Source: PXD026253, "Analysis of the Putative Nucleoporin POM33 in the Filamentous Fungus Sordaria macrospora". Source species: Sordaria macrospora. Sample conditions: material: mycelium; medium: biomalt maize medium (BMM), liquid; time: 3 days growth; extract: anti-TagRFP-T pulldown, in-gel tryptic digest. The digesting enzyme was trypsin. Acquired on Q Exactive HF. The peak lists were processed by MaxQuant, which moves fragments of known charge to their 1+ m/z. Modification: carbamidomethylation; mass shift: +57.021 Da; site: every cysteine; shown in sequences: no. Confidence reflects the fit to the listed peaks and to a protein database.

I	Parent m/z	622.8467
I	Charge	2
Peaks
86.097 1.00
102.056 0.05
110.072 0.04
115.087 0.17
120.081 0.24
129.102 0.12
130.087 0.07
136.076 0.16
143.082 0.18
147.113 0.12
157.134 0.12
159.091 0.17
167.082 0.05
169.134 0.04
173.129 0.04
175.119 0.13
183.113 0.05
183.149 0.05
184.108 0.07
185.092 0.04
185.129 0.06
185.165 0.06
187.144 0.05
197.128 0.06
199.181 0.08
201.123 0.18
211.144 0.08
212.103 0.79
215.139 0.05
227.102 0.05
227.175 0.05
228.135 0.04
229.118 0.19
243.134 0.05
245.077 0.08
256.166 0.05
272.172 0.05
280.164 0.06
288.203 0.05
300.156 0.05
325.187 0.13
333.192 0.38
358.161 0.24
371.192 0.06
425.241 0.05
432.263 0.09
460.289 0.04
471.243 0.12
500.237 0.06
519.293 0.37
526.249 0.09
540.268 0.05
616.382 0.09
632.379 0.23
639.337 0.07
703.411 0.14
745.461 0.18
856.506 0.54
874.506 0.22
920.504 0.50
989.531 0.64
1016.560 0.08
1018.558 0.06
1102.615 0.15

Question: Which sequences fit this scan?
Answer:
* AAIDELISVWK (almost certain, 99%)

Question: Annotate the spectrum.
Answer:
* 86.10 = Imm-L/I
* 989.53 = y8
* 333.19 = y2
* 519.29 = y4
* 358.16 = internal IDE
* 632.38 = y5
* 874.51 = y7
* 229.12 = internal ID
* 143.08 = b2
* 745.46 = y6
* 201.12 = internal IS
* 159.09 = Imm-W
* 115.09 = a2
* 1102.62 = y9
* 129.10 = y1-H2O
* 147.11 = y1
* 157.13 = internal AI-CO
* 471.24 = internal IDEL
* 432.26 = y3
* 245.08 = internal DE
* 199.18 = internal LI-CO
* 130.09 = y1-NH3
* 371.19 = b4
* 500.24 = b5
* 185.13 = internal AI
* 227.18 = internal LI
* 256.17 = b3
* 243.13 = internal EL
* 215.14 = internal EL-CO
* 300.16 = internal AID
* 102.06 = Imm-E
* 183.11 = internal IS-H2O
* 173.13 = internal IS-CO

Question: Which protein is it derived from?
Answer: Palmitoyltransferase (SMACR_09604, A0A8S8ZM68), residues 423 to 433.

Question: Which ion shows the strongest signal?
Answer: The peak at m/z 86.097 is the ion Imm-L/I, which here means the immonium ion of leucine or isoleucine.

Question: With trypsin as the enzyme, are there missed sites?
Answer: Missed sites: 0.